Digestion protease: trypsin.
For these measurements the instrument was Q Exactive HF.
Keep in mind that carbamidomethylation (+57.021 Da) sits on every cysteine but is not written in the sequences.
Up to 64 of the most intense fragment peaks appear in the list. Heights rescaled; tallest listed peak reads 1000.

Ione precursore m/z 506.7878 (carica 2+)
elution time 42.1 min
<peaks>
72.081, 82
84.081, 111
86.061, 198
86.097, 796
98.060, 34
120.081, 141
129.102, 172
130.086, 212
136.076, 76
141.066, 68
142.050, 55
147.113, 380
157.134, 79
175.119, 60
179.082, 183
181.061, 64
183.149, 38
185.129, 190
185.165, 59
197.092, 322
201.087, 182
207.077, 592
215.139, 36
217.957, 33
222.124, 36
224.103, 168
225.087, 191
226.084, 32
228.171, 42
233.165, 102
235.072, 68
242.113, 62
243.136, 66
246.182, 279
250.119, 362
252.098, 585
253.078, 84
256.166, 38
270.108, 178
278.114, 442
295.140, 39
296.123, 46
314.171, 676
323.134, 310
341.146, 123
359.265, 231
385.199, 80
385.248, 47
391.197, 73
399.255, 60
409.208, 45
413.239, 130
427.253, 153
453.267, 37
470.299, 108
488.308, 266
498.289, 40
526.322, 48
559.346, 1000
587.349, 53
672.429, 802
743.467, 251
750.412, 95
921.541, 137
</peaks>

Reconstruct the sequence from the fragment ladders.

Given a precursor m/z of 506.7878 and a charge of 2+, the neutral mass equals 1011.561 Da.

y series, read from the C-terminus, starting from water plus a proton (19.018):
y1 147.113: +128.095 = K
y2 246.182: +99.069 = V
y3 359.265: +113.083 = L/I
y4 488.308: +129.043 = E
y5 559.346: +71.038 = A
y6 672.429: +113.083 = L/I
Last y -> MH+ (whole peptide): 340.14 = a gap, not read here

Partial sequence: {340.14}LAELVK. Any L could be I.

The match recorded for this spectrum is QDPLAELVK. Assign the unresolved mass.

Gap 340.14 -> QDP (340.138)
The whole peptide comes to 1011.560 Da, against 1011.561 measured.

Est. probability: 99%
Explained peaks: 147.113 -> y1; 246.182 -> y2; 359.265 -> y3; 488.308 -> y4; 559.346 -> y5; 672.429 -> y6; 385.248 -> y7++; 341.146 -> b3; 129.102 -> y1-H2O; 130.086 -> y1-NH3; 228.171 -> y2-H2O; 470.299 -> y4-H2O; 226.084 -> b2-H2O; 323.134 -> b3-H2O; 314.171 -> internal LAE; 413.239 -> internal AELV; 427.253 -> internal LAEL; 72.081 -> V immonium; 84.081 -> K-NH3 immonium; 86.097 -> L/I immonium